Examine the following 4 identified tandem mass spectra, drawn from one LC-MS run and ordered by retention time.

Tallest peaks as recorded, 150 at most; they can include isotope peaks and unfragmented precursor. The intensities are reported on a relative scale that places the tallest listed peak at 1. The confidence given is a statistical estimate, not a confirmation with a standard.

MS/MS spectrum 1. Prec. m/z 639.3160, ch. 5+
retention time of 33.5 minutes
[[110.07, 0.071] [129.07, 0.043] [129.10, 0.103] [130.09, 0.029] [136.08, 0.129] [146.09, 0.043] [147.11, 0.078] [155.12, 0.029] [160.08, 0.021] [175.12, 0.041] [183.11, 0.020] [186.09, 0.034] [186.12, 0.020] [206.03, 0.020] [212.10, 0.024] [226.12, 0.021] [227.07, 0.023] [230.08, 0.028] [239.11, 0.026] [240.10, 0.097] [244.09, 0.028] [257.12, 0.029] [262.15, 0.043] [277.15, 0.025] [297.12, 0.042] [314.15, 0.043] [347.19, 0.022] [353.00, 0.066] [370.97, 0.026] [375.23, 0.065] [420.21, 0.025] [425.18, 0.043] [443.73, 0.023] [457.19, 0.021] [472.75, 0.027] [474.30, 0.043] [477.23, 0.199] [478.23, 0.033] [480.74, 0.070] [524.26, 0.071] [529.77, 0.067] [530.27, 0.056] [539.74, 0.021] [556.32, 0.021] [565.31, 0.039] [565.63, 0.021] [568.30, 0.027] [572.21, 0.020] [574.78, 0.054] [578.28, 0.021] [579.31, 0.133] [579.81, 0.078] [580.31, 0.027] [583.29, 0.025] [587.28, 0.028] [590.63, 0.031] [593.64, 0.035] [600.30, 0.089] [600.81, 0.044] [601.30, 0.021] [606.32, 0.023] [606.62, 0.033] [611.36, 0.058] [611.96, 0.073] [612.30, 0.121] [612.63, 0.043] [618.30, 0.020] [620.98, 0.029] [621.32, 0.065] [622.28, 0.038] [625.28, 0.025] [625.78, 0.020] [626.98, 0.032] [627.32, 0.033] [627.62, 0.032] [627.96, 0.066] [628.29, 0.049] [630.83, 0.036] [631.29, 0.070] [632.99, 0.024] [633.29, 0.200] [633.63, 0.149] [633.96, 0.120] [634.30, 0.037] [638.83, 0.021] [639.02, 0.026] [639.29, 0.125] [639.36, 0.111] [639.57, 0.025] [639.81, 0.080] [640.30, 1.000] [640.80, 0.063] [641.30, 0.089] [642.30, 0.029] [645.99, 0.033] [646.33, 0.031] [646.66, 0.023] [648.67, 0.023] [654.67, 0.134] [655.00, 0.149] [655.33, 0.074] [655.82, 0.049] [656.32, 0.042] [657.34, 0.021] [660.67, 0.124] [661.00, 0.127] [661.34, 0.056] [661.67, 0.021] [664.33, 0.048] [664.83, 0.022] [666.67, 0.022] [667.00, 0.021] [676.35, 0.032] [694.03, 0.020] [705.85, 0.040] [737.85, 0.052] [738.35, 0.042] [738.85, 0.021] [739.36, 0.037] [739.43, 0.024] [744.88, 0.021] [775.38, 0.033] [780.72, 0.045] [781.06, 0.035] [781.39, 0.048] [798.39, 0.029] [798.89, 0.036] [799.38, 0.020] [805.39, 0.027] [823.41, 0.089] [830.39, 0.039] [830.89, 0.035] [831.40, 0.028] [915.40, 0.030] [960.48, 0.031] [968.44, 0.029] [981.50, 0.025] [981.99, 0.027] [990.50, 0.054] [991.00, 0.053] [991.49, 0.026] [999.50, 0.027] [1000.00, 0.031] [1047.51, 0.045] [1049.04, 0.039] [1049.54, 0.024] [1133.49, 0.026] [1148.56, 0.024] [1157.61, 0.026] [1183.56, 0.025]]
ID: IGLKHEEHNVPTTHTTTTVQDNVYGGTDK (very likely)
PTMs: none | Precursor error: -1.5 ppm | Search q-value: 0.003 | Protein: (rape) hypothetical protein (BnaAnng35040D, A0A078JTB5) | Protein's organism: Brassica napus | Observed mass: 3191.544 Da | Stretches of unproven order: I1-H8, P11-T15, N22-Y24, G26-D28
Fragment assignments:
110.07 imm H
129.10 y1-18
130.09 y1-17
136.08 imm Y
147.11 y1
420.21 y4
472.75 b8^2
477.23 y5
478.23 y5 iso1
529.77 b9^2
530.27 b9^2 iso1
539.74 y10-18^2
565.63 b15^3
579.31 b10^2
579.81 b10^2 iso1
580.31 b10^2 iso2
622.28 y6-18
632.99 b17^3
666.67 b18^3
667.00 b18^3 iso1
780.72 b21^3
781.06 b21^3 iso1
781.39 b21^3 iso2
968.44 y9
990.50 b18-18^2
991.00 b18-18^2 iso1
991.49 b18-18^2 iso2
999.50 b18^2
1000.00 b18^2 iso1
1049.04 b19^2
1049.54 b19^2 iso1
1157.61 b10
Another precursor seems to contribute: QQGQM[Oxidation]QGQQM[Oxidation]QHVISR/3 at m/z 639.30, with y1 175.12, b2 257.12, y2 262.15, b3 314.15, y3 375.23, y4 474.30, y5 611.36

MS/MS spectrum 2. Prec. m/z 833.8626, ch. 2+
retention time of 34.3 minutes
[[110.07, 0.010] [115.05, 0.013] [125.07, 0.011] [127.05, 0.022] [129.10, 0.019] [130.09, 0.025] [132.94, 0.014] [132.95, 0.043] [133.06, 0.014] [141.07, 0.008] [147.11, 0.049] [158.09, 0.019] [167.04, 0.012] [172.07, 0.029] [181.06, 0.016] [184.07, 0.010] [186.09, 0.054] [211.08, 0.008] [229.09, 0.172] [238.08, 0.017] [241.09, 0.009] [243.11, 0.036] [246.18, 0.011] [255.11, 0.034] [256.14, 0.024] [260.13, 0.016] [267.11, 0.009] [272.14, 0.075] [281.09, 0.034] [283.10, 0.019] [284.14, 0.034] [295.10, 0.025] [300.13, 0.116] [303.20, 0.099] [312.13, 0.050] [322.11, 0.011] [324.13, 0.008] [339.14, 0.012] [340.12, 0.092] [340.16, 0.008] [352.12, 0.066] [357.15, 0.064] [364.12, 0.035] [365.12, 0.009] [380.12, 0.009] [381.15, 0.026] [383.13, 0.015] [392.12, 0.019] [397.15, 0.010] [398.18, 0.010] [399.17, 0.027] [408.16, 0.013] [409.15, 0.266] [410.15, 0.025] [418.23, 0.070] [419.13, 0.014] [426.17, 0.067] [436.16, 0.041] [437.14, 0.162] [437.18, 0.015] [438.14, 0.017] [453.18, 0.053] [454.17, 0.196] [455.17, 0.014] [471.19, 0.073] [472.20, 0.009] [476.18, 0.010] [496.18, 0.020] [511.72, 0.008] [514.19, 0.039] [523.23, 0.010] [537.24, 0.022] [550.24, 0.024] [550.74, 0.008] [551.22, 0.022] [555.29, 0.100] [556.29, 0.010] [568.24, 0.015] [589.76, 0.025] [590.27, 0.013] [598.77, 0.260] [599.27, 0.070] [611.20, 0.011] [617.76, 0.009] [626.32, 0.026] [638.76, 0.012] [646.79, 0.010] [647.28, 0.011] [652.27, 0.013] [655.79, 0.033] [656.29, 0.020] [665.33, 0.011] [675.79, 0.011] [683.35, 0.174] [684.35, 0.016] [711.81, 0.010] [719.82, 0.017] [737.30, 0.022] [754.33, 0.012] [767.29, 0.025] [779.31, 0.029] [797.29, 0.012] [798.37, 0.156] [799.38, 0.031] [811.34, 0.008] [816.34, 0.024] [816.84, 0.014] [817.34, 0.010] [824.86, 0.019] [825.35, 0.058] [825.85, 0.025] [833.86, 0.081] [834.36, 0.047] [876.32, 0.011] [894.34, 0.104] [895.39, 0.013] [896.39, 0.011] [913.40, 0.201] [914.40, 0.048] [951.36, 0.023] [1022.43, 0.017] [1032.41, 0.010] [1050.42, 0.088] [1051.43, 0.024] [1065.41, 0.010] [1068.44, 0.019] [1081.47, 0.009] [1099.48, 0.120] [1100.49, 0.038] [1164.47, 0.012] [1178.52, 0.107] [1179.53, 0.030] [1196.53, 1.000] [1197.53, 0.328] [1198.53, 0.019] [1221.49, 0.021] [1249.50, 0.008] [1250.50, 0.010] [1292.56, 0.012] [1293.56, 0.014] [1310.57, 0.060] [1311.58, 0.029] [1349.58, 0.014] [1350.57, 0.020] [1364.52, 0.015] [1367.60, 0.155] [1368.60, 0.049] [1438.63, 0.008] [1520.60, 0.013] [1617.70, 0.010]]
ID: GGNAGNPWDDGAHDGVK (near certain)
PTMs: none | Precursor error: -1.5 ppm | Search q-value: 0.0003 | Observed mass: 1665.711 Da | Stretches of unproven order: none
Fragment assignments:
110.07 imm H
115.05 b2
129.10 y1-18
130.09 y1-17
147.11 y1
158.09 int. NA-28
172.07 int. GN
186.09 int. NA
211.08 b3-18
229.09 b3
243.11 int. GNA
246.18 y2
256.14 int. PW-28
272.14 a4
283.10 b4-17
284.14 int. PW
300.13 b4
303.20 y3
324.13 int. AHD
339.14 b5-18
340.12 b5-17
340.16 int. AGNP
357.15 b5
381.15 int. DGAH
398.18 int. NPW
399.17 int. PWD
418.23 y4
453.18 b6-18
454.17 b6-17
455.17 b6-17 iso1
471.19 b6
472.20 b6 iso1
514.19 int. PWDD
550.24 y10^2
550.74 y10^2 iso1
551.22 b7-17
555.29 y5
556.29 y5 iso1
568.24 b7
589.76 y11-18^2
590.27 y11-18^2 iso1
598.77 y11^2
599.27 y11^2 iso1
626.32 y6
646.79 y12-18^2
647.28 y12-17^2
655.79 y12^2
656.29 y12^2 iso1
665.33 y7-18
675.79 y13-17^2
683.35 y7
684.35 y7 iso1
719.82 y14^2
737.30 b8-17
754.33 b8
798.37 y8
799.38 y8 iso1
824.86 prec-18^2
825.35 prec-17^2
825.85 prec-17^2 iso1
833.86 prec^2
834.36 prec^2 iso1
895.39 y9-18
896.39 y9-18 iso1
913.40 y9
914.40 y9 iso1
1081.47 y10-18
1099.48 y10
1100.49 y10 iso1
1178.52 y11-18
1179.53 y11-18 iso1
1196.53 y11
1197.53 y11 iso1
1198.53 y11 iso2
1249.50 b13
1250.50 b13 iso1
1292.56 y12-18
1293.56 y12-17
1310.57 y12
1311.58 y12 iso1
1349.58 y13-18
1350.57 y13-17
1364.52 b14
1367.60 y13
1368.60 y13 iso1
1438.63 y14
1520.60 b16

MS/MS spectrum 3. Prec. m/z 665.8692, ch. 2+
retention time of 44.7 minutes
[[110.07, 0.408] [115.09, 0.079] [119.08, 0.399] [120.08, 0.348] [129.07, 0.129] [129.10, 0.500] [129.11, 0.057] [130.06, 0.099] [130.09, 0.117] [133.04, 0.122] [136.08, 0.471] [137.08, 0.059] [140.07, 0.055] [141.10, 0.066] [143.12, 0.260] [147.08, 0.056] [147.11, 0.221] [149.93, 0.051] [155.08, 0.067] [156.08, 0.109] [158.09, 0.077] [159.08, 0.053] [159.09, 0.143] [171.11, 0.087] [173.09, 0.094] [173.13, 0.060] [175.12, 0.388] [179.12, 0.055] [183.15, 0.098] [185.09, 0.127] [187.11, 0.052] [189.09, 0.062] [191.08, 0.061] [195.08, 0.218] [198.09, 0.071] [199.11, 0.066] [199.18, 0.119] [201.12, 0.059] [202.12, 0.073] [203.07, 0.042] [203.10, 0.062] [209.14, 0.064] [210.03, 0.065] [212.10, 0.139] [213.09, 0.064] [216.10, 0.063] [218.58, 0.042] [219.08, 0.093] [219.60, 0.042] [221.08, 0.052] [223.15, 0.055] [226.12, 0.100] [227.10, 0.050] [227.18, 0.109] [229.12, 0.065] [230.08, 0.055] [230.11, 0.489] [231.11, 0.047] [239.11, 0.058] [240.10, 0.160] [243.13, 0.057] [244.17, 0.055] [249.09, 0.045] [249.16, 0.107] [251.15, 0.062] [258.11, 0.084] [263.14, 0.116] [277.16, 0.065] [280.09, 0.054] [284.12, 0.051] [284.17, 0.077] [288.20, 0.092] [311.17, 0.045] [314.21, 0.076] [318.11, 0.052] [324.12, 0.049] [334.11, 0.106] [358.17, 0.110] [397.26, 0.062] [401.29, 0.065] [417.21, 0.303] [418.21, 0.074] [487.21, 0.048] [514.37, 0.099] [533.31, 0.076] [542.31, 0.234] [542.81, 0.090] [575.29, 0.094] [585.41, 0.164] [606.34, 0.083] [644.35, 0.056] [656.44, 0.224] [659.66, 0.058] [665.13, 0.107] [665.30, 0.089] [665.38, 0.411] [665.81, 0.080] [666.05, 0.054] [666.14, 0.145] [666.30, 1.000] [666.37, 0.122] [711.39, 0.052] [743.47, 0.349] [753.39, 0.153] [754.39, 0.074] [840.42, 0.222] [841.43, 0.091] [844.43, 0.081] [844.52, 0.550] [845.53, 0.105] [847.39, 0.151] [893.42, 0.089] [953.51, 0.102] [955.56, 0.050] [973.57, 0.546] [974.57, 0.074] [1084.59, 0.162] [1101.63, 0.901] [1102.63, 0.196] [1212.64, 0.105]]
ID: TQQETSAALLLR (near certain)
PTMs: none | Precursor error: -1.0 ppm | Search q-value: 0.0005 | Protein: BnaA05g27200D protein (BnaA05g27200D, A0A078F604) | Protein's organism: Brassica napus | Observed mass: 1329.724 Da | Stretches of unproven order: T1-Q2
Fragment assignments:
158.09 y1-17
175.12 y1
202.12 a2
212.10 b2-18
213.09 b2-17
230.11 b2
288.20 y2
358.17 b3
401.29 y3
487.21 b4
514.37 y4
542.31 y10-18^2
542.81 y10-18^2 iso1
585.41 y5
606.34 y11-18^2
656.44 y6
743.47 y7
844.52 y8
845.53 y8 iso1
955.56 y9-18
973.57 y9
974.57 y9 iso1
1084.59 y10-17
1101.63 y10
1102.63 y10 iso1
1212.64 y11-17

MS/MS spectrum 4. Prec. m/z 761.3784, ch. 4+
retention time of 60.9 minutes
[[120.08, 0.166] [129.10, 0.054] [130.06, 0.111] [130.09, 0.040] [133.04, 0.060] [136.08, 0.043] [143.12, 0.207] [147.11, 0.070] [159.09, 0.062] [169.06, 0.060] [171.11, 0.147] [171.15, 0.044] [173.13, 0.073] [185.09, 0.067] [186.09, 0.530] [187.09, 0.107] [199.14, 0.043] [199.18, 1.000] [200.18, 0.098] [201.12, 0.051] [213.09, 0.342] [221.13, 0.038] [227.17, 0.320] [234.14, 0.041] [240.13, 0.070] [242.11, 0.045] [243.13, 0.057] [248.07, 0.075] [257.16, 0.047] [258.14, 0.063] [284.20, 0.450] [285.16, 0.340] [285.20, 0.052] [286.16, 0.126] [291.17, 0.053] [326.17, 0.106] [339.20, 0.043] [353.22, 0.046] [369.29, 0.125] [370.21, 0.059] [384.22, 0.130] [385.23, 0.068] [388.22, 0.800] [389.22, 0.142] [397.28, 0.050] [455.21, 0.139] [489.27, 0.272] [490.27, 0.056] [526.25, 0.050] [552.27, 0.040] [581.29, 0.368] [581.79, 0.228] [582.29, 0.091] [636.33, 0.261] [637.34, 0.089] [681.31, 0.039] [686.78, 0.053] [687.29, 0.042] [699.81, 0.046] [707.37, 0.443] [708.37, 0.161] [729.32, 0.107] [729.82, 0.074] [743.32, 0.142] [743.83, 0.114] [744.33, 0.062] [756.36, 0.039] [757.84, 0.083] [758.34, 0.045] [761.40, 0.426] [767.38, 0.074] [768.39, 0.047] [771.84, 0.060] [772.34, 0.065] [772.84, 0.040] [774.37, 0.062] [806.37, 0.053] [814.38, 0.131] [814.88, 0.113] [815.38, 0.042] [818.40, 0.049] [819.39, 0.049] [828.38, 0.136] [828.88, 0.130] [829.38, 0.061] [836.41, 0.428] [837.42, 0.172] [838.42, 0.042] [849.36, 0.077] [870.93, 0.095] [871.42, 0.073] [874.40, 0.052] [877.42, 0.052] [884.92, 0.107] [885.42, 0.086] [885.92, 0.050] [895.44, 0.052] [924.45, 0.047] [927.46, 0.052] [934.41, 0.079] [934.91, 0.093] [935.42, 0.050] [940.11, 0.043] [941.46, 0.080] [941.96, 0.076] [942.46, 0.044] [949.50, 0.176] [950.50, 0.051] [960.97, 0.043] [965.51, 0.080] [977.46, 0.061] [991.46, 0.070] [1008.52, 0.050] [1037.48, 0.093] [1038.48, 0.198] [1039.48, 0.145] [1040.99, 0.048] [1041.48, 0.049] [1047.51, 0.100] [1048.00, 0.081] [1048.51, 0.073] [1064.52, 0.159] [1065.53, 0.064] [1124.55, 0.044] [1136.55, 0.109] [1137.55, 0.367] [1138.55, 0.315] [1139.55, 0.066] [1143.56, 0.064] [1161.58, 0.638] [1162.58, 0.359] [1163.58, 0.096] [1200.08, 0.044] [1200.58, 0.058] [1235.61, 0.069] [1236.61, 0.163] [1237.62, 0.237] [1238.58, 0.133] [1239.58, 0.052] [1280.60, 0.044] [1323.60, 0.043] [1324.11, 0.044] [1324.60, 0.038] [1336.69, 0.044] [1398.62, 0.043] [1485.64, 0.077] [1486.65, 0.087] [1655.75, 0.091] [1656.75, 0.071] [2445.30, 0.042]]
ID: LLGLSC[Carbamidomethyl]DDIQSHKDWIPDIEAFTPGSK (near certain)
PTMs: carbamidomethylation on C6 | Precursor error: +1.3 ppm | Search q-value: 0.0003 | Observed mass: 3041.484 Da | Stretches of unproven order: S5-C6, I9-W15
Fragment assignments:
120.08 imm F
129.10 y1-18
130.09 y1-17
133.04 imm C(cam)
143.12 int. LG-28
147.11 y1
159.09 imm W
171.11 int. LG
173.13 int. LS-28
185.09 int. PD-28
199.18 a2
200.18 a2 iso1
201.12 int. LS
213.09 int. PD
227.17 b2
234.14 y2
240.13 int. GLS-18
242.11 int. PGS
243.13 int. IE
248.07 int. SC[Carbamidomethyl]
258.14 int. GLS
284.20 b3
285.20 b3 iso1
291.17 y3
326.17 int. IPD
369.29 a4
370.21 y4-18
388.22 y4
389.22 y4 iso1
397.28 b4
455.21 int. PDIE
489.27 y5
490.27 y5 iso1
526.25 int. PDIEA
581.29 y11^2
581.79 y11^2 iso1
582.29 y11^2 iso2
636.33 y6
637.34 y6 iso1
707.37 y7
708.37 y7 iso1
818.40 y8-18
819.39 y8-17
836.41 y8
837.42 y8 iso1
838.42 y8 iso2
874.40 b8
884.92 b15^2
885.42 b15^2 iso1
885.92 b15^2 iso2
941.46 b16^2
941.96 b16^2 iso1
942.46 b16^2 iso2
949.50 y9
950.50 y9 iso1
1047.51 b18^2
1064.52 y10
1065.53 y10 iso1
1143.56 y11-18
1161.58 y11
1162.58 y11 iso1
1163.58 y11 iso2
1200.08 y21^2
1200.58 y21^2 iso1
1323.60 y23^2
1324.11 y23^2 iso1
1324.60 y23^2 iso2

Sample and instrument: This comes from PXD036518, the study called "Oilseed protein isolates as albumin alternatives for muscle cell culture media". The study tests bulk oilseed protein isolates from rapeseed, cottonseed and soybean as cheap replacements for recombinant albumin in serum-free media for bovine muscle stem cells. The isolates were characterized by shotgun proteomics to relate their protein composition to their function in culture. Recorded for this sample: organism: Brassica napus; material: rapeseed protein isolate; extract: alkaline extraction, acid precipitation, soluble at pH 7.2, ultrafiltration 3 kDa. Proteins were proteolysed with trypsin. Acquisition: HCD on Orbitrap Exploris 480.